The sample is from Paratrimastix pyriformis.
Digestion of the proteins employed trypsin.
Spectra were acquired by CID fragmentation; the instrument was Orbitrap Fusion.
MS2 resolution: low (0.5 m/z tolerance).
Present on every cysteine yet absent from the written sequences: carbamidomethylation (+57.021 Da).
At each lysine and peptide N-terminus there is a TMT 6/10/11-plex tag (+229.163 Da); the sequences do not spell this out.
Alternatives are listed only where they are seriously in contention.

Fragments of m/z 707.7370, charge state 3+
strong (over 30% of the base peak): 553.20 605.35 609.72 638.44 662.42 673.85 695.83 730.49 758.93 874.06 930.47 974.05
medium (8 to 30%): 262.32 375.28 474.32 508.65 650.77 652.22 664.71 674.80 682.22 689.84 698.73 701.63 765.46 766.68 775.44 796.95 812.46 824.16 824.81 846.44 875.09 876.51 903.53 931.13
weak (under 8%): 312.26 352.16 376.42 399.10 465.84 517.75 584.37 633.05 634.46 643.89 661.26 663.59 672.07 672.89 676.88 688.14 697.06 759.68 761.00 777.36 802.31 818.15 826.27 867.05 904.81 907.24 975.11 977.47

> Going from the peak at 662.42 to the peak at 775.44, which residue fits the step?
The gap comes to 113.02. The residue that fits is leucine or isoleucine (L/I), residue mass 113.08.

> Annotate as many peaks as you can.
y2 (262.32), y3 (375.28), y4 (474.32), y5 (605.35), y6 (662.42), y7 (775.44), y8 (846.44), y9 (903.53), b5 (777.36), b6 (876.51), b7 (977.47), b9²⁺ (553.20), b10²⁺ (609.72), b11²⁺ (638.44), b12²⁺ (673.85), b13²⁺ (730.49), b14²⁺ (758.93), b15²⁺ (824.81), b16²⁺ (874.06), b17²⁺ (930.47), b18²⁺ (974.05), y3 13C (376.42), y6 13C (663.59)

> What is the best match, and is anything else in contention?
EGTFLVTGALGALGMVISR
Confidence: 99%
Runners-up: none found

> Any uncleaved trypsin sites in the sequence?
No missed sites.